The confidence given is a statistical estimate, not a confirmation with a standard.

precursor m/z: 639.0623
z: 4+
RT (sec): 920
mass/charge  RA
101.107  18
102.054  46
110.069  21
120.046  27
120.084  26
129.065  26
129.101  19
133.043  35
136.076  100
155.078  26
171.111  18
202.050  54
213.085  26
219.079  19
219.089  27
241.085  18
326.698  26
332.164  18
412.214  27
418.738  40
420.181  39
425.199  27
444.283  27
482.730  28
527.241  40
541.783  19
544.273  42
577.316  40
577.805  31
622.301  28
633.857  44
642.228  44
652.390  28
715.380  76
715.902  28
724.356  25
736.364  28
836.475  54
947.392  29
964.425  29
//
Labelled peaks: y6+ = 652.390, y6++ = 326.698, y8+ +PS = 836.475, y8++ = 418.738, y10++ +M[Oxidation]V = 541.783, y11++ +A = 577.316, y12++ +L = 633.857, y13++ +Y = 715.380, b5+ = 544.273, b8+ +YQE = 964.425, b8++ = 482.730, b4-H2O+ = 412.214, b5-NH3+ = 527.241, b8-NH3+ = 947.392, a1+ = 101.107, AV internal = 171.111, AM[Oxidation] internal = 219.079, LAM[Oxidation] internal = 332.164, Imm-E = 102.054, Imm-H = 110.069, Imm-C(cam) = 133.043, Imm-Y = 136.076
Assignment: KSVDNYQEC[Carbamidomethyl]YLAM[Oxidation]VPSHAVVAR, probable
Molecular formula: C110H173N31O35S2
Calculated monoisotopic mass: 2552.2152 Da
Error: +1.9 ppm
Backbone bonds with an ion: 8 of 21
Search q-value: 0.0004
Measured neutral mass: 2552.220 Da
Order taken from the database: K1-N5, Y6-E8, M13-V14, P15-S16, H17-R22

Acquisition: Peptides were generated by digestion with trypsin. The spectra were recorded with HCD fragmentation.